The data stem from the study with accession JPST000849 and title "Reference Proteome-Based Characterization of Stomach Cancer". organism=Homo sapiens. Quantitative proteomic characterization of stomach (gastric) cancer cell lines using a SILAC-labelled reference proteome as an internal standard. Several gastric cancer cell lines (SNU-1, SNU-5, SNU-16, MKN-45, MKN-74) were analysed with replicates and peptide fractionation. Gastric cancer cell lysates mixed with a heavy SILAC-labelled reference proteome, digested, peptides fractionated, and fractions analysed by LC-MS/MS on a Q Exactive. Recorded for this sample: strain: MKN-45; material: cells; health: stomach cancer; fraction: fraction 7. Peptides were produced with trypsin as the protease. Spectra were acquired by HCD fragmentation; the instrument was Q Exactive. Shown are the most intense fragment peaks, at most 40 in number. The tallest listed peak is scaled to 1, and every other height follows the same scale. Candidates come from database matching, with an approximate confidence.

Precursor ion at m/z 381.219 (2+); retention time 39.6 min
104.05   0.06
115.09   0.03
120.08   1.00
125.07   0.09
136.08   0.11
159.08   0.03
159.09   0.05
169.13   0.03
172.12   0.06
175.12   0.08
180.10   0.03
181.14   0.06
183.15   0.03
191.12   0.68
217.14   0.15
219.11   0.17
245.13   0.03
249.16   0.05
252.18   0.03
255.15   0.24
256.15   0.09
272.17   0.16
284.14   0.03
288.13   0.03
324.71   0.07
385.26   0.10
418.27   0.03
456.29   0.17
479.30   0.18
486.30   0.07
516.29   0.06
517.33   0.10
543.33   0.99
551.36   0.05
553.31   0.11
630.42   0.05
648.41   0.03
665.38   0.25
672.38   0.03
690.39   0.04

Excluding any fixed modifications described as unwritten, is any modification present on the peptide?
None.

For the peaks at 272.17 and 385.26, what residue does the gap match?
The match is leucine or isoleucine (L/I): gap 113.09, residue mass 113.08.

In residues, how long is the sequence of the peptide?
The peptide is 7 residues long.

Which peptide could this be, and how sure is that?
AFSALPR (0.99)

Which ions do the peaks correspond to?
120.08 = imm. F, 159.08 = internal SA, 175.12 = y1, 191.12 = a2, 219.11 = b2, 255.15 = y2-NH3, 272.17 = y2, 288.13 = b3-H2O, 385.26 = y3, 456.29 = y4, 543.33 = y5, 672.38 = y6-H2O, 690.39 = y6

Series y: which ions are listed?
y1, y2, y3, y4, y5 and y6.

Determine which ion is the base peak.
Identity of m/z 120.08: imm. F - the immonium ion of phenylalanine.

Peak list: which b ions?
b2.